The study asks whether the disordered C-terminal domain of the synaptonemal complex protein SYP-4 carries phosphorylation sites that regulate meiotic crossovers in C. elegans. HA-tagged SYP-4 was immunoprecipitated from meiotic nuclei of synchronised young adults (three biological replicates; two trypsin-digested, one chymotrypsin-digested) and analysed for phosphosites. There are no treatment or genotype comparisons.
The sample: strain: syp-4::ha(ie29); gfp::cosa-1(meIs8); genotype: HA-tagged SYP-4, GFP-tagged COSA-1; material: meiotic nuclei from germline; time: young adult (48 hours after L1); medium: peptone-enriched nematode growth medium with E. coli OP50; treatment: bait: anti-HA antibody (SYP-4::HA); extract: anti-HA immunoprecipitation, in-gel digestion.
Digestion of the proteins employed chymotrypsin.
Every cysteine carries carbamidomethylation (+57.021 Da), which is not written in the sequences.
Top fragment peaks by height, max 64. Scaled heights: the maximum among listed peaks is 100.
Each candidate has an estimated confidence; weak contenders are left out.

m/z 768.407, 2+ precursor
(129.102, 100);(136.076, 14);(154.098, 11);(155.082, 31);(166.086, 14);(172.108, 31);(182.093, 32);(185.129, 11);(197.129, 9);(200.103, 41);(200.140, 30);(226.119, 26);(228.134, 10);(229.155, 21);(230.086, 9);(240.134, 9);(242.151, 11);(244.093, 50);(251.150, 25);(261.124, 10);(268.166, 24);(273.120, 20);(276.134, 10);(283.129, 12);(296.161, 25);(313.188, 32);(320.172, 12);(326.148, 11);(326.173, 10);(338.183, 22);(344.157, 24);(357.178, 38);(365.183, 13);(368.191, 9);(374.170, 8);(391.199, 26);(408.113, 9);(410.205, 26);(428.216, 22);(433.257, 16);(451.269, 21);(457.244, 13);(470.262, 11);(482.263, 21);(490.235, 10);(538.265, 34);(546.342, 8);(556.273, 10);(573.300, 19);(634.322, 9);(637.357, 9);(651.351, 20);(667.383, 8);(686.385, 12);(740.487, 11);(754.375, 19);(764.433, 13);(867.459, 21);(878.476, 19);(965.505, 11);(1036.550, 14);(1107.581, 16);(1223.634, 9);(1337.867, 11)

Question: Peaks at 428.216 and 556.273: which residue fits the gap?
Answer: The match is glutamine (Q): gap 128.057, residue mass 128.059.

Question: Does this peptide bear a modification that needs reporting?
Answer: Negative.

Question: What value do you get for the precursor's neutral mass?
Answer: The value is 1534.799 Da, the product of (m/z − 1.00728) and 2.

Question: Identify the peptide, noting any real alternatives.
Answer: QAIDQIINSAAKTY, very high, 99%

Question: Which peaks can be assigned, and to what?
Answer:
283.13  y2
482.26  y4
754.38  y7
867.46  y8
1223.63  y11
200.10  b2
313.19  b3
428.22  b4
556.27  b5
182.09  b2-H2O
296.16  b3-NH3
410.21  b4-H2O
538.27  b5-H2O
651.35  b6-H2O
764.43  b7-H2O
878.48  b8-H2O
965.51  b9-H2O
1036.55  b10-H2O
1107.58  b11-H2O
172.11  a2
273.12  internal-NSA
344.16  internal-NSAA
357.18  internal-IDQ
470.26  internal-IDQI
136.08  imm Y